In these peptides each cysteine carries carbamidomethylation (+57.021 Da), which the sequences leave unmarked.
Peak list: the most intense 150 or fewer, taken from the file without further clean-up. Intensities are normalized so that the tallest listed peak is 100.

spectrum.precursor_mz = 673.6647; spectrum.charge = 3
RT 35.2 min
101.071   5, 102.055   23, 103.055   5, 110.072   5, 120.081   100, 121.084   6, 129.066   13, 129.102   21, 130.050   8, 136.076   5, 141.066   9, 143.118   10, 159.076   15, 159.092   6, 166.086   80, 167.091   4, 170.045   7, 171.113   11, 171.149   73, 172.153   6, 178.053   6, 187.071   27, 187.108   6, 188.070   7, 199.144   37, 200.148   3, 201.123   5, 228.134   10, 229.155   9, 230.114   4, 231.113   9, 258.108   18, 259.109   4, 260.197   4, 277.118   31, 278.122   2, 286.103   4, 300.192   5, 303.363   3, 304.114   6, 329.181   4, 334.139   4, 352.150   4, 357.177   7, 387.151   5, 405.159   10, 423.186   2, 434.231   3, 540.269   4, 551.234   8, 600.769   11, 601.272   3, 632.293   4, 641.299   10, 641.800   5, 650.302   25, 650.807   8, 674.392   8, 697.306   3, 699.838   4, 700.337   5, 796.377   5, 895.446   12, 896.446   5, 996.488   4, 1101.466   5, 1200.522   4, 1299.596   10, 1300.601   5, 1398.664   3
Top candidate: VVTAAHCGVTTSDVVVAGEF
Conf.: 0.99
PTMs: only the fixed ones; Chemical formula: C87H139N23O30S; Mass error: -2.8 ppm; Matched intensity: 79%; Precursor neutral mass: 2017.972 Da; Order not shown by the fragments: A4-G8, T11-D13, G18-E19
Ion assignments: 101.071 -> int(AG-CO) | 102.055 -> imm. E | 110.072 -> imm. H | 120.081 -> imm. F | 121.084 -> imm. F M+1 | 129.066 -> int(AG) | 143.118 -> int(VA-CO) | 159.076 -> int(GE-CO) | 166.086 -> y1 | 167.091 -> y1 M+1 | 171.113 -> int(VA) | 171.149 -> a2 | 172.153 -> a2 M+1 | 187.071 -> int(GE) | 199.144 -> b2 | 200.148 -> b2 M+1 | 201.123 -> int(VT) | 228.134 -> int(VAG) | 258.108 -> int(AGE) | 259.109 -> int(AGE) M+1 | 277.118 -> y2-H2O | 278.122 -> y2-H2O M+1 | 286.103 -> int(TSD-H2O) | 300.192 -> b3 | 304.114 -> int(TSD) | 334.139 -> y3-H2O | 352.150 -> y3 | 357.177 -> int(VAGE) | 405.159 -> int(TTSD) | 423.186 -> y4 | 540.269 -> b11-H2O++ | 641.299 -> b13-H2O++ | 641.800 -> b13-H2O++ M+1 | 650.302 -> b13++ | 650.807 -> b13++ M+1 | 699.838 -> b14++ | 700.337 -> b14++ M+1 | 796.377 -> b8 | 895.446 -> b9 | 896.446 -> b9 M+1 | 996.488 -> b10 | 1299.596 -> b13 | 1300.601 -> b13 M+1 | 1398.664 -> b14

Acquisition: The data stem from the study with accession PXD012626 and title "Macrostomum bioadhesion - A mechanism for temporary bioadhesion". The sample originates from Macrostomum lignano. The sample: strain: DV1; material: adhesive footprints. The proteins were cleaved with chymotrypsin. These are HCD spectra acquired on Q Exactive.